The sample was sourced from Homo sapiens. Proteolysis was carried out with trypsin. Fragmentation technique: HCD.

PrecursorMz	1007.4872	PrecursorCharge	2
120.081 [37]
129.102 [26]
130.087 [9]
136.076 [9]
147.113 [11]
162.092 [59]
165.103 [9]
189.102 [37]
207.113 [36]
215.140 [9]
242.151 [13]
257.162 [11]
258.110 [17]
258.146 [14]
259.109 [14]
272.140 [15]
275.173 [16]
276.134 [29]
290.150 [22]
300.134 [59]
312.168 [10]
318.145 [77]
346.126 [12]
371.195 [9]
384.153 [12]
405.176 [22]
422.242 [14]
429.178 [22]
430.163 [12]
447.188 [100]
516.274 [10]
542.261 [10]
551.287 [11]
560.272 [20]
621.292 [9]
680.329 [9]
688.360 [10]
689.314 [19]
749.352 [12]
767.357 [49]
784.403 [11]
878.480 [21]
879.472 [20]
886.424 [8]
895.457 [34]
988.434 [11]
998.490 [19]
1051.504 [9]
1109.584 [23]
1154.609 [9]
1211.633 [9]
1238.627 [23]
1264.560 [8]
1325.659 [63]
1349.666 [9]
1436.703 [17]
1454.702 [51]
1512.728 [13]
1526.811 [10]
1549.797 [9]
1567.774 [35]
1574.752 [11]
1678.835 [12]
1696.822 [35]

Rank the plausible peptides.
(ac)-FQELESETLKSEEFQK
Probability: 99%
Other candidates: none in contention

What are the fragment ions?
  147.113 y1
  275.173 y2
  422.242 y3
  551.287 y4
  680.329 y5
  767.357 y6
  895.457 y7
  1109.584 y9
  1238.627 y10
  1325.659 y11
  1454.702 y12
  1567.774 y13
  784.403 y13^2+
  1696.822 y14
  318.145 b2
  447.188 b3
  560.272 b4
  689.314 b5
  129.102 y1-H2O
  130.087 y1-NH3
  257.162 y2-H2O
  258.146 y2-NH3
  749.352 y6-H2O
  1436.703 y12-H2O
  1678.835 y14-H2O
  300.134 b2-H2O
  429.178 b3-H2O
  430.163 b3-NH3
  542.261 b4-H2O
  988.434 b8-H2O
  162.092 a1
  290.150 a2
  998.490 precursor-H2O^2+
  215.140 int. TL
  258.110 int. QE
  276.134 int. FQ
  346.126 int. ESE
  371.195 int. QEL
  405.176 int. EFQ
  120.081 Imm-F